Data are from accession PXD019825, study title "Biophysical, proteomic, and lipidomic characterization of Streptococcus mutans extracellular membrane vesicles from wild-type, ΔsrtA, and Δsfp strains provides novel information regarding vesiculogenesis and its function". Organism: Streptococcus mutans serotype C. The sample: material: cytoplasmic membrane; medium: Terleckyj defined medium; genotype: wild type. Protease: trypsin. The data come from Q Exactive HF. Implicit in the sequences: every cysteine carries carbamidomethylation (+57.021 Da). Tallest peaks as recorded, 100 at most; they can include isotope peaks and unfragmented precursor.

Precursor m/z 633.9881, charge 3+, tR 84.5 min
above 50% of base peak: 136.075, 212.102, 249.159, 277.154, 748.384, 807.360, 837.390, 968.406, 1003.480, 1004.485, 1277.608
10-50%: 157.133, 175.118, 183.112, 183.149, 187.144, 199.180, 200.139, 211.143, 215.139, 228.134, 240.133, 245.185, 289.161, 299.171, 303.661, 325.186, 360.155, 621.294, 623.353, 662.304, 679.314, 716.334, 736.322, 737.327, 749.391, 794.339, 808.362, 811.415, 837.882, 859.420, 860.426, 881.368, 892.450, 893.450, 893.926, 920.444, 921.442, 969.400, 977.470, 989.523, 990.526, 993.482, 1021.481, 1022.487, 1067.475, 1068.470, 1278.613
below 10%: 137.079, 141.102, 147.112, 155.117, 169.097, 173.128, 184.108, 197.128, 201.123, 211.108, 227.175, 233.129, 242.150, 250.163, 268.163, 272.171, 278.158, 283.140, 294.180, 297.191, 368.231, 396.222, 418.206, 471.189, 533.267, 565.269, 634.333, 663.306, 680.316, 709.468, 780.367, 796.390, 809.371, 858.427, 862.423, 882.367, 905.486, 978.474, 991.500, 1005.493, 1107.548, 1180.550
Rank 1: NLAPNIPIVSSDNFEGGR, probability 0.99
Modified residues: none | Theoretical neutral mass: 1898.9486 Da | Error: -3.2 ppm | Share of listed intensity explained: 24% | Bond coverage: 14 of 17 | Protein: Sucrose operon repressor (scrR, Q54430) | Species: Streptococcus mutans | Measured neutral mass: 1898.942 Da | Order not fixed by the main ion series: N1-L2, N5-I6
What each peak is:
175.12	y1+
289.16	y3+
418.21	y4+
565.27	y5+
283.14	y5++
679.31	y6+
794.34	y7+
881.37	y8+
968.41	y9+
1067.48	y10+
1180.55	y11+
1277.61	y12+
228.13	b2+
299.17	b3+
396.22	b4+
623.35	b6+
211.11	b2-NH3+
200.14	a2+
368.23	a4+
325.19	PNI internal
680.32	y6+ isotope
882.37	y8+ isotope
1068.47	y10+ isotope
1278.61	y12+ isotope